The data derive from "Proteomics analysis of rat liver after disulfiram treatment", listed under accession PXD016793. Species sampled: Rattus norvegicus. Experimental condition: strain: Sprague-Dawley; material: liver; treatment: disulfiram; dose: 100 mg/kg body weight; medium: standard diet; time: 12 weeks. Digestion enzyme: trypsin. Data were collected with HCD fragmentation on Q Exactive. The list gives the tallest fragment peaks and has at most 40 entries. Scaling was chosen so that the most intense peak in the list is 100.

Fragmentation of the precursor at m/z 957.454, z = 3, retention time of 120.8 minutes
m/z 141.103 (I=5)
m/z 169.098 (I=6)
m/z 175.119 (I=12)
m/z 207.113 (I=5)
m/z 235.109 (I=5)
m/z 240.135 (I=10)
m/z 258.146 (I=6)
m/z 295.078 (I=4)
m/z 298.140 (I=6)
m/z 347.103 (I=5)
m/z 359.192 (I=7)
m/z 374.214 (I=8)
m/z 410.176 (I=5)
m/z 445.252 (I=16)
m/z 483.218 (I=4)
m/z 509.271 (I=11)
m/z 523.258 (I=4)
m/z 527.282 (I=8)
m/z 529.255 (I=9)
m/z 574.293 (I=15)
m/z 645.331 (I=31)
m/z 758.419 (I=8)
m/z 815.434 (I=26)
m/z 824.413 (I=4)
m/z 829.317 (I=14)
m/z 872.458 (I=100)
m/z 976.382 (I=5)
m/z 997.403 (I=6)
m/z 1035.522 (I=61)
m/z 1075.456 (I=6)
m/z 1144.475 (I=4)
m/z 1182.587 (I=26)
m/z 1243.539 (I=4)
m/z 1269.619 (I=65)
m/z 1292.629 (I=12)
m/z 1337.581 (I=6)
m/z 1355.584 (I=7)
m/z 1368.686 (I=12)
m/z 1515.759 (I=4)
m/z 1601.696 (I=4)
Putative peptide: EKTPAPAEGQC(cam)ADFVSFYGGLAEAAQR (confidence 99%)
Chemical formula: C125H188N34O42S | Theoretical neutral mass: 2869.3341 Da | Share of listed intensity explained: 86% | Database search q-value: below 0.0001 | Protein's organism: Rattus norvegicus | Observed mass: 2869.340 Da | Order taken from the database: E1-K2, P4-A5, P6-E8, G9-D13, A25-Q26
What each peak is:
- y1, 175.119
- y3, 374.214
- y4, 445.252
- y5, 574.293
- y6, 645.331
- y7, 758.419
- y8, 815.434
- y9, 872.458
- y10, 1035.522
- y11, 1182.587
- y12, 1269.619
- y13, 1368.686
- y14, 1515.759
- b2, 258.146
- b3, 359.192
- b5, 527.282
- b8, 824.413
- b13, 1355.584
- b2-H2O, 240.135
- b5-H2O, 509.271
- b13-H2O, 1337.581
- internal-PA-CO, 141.103
- internal-PA, 169.098
- internal-SF-CO, 207.113
- internal-SF, 235.109
- internal-PAE, 298.140
- internal-C(cam)AD, 347.103
- internal-PAEGQ, 483.218